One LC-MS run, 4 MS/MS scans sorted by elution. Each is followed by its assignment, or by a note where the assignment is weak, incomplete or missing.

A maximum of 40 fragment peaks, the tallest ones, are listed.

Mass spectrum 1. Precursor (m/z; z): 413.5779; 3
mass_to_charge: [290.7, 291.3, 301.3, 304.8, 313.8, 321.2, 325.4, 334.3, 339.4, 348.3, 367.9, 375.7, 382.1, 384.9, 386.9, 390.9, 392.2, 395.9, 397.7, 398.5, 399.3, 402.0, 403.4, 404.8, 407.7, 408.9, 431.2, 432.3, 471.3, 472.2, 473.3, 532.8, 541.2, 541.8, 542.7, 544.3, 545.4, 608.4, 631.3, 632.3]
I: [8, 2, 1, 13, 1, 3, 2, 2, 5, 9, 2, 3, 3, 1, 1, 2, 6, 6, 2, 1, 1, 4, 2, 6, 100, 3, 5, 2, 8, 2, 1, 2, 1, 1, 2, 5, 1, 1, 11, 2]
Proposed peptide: (tmt)-ALGHSIQQR (more likely than not)
Peak identities: 304.8 = b4++, 348.3 = b5++, 407.7 = parent-H2O+++, 431.2 = y3+, 432.3 = y3+ M+1, 471.3 = b3+, 472.2 = b3+ M+1, 532.8 = b8++, 544.3 = y4+, 545.4 = y4+ M+1, 631.3 = y5+, 632.3 = y5+ M+1

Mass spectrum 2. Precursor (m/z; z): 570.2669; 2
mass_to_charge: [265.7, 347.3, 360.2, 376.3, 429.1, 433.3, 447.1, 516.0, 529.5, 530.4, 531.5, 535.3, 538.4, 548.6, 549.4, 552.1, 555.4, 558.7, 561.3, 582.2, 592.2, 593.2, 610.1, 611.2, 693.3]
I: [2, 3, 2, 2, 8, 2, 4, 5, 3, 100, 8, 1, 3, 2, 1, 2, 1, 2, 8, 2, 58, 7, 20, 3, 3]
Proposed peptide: unknown

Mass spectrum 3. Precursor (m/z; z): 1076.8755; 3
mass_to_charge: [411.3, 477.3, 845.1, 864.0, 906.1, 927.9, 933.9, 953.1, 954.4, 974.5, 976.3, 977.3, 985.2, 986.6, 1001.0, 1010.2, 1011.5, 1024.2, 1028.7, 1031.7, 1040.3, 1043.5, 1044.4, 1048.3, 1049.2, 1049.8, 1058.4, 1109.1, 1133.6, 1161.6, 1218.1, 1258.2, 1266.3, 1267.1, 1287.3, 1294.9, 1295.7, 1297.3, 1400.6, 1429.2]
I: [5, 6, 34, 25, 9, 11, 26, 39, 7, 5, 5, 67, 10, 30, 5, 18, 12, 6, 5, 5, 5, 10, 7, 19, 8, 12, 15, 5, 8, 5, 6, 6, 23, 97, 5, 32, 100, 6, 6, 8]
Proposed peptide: unknown

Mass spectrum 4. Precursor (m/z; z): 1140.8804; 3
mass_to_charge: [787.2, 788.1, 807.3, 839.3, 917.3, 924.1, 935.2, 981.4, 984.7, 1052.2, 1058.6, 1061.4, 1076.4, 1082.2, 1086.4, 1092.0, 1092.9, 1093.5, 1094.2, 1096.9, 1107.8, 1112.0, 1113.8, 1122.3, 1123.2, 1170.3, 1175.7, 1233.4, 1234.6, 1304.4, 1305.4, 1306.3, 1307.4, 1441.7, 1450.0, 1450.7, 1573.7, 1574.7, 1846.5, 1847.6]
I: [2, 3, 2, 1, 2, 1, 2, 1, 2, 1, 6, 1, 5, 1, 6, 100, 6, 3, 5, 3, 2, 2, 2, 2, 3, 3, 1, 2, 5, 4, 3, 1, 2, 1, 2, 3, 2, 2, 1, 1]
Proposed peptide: unidentified

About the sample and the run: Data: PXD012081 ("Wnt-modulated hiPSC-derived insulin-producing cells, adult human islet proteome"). Organism: Homo sapiens. The study tests whether modulating Wnt signalling (WNT3A, WNT4, WNT5A, WNT5B, WNT5A plus WNT5B, or the tankyrase inhibitor G007-LK) helps hiPSC-derived stage 7 insulin-producing cells mature toward adult human islets. Cells from three hiPSC lines at stages S6, S7 day 7, S7 day 14 and Wnt-modulated S7 cells, together with pooled adult human islets, were compared by TMT 11-plex global proteomics. Each LC-MS run is one basic-pH fraction of a multiplexed pool, so each run holds all conditions. Conditions of this sample: run type: fraction series; material: hiPSC-derived pancreatic endocrine cells and adult pancreatic islets (mixed in TMT pool); extract: basic pH reversed-phase peptide fraction. The digestion used trypsin. Precursors were fragmented using CID; instrument: Orbitrap Fusion. The fragment scans are low resolution (about ±0.5 m/z).